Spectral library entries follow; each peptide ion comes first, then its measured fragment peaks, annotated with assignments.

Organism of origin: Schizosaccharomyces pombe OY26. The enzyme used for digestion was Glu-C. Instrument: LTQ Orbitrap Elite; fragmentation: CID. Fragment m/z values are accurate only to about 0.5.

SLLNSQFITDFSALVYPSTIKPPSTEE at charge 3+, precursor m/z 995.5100
593.35 202 y11^2+
643.49 97 b6
659.27 903 y6
660.54 166
668.29 51
674.96 570 y12^2+
690.34 243
691.12 56
695.81 60
703.97 102 b13-H2O^2+
734.56 74
755.39 58
769.72 348 b14^2+
772.29 87
787.43 414 y7
788.46 58 y7 isotope
818.28 57
819.08 498 b15^2+
848.61 59
864.53 71
877.79 55
891.96 92 b16-H2O^2+ or b16-NH3^2+
897.58 68
900.37 351 y8
901.71 53
903.57 83 b8
940.34 73
949.28 54 b17^2+
953.57 52
1001.51 133 y9
1011.57 51
1082.11 53
1088.67 83 y10
1090.41 341
1091.21 376
1098.68 58
1099.51 178 b20^2+
1100.27 262
1119.68 54 b10
1149.50 83
1157.51 88
1163.62 259 b21^2+
1164.39 77
1167.00 66
1172.24 88
1185.55 999 y11
1186.71 410 y11 isotope
1316.96 109
1348.69 353 y12
1349.74 96 y12 isotope
1353.76 79 b12
1354.69 73
1355.42 116
1406.83 52 b13-H2O
1419.83 60
1424.67 136 b13
1425.83 123 b13 isotope
1618.88 85 b15-H2O
1619.67 101
1636.92 523 b15
1638.01 373 b15 isotope
1782.07 61
1800.00 441 b16
1801.03 230 b16 isotope
Probability correct: 99%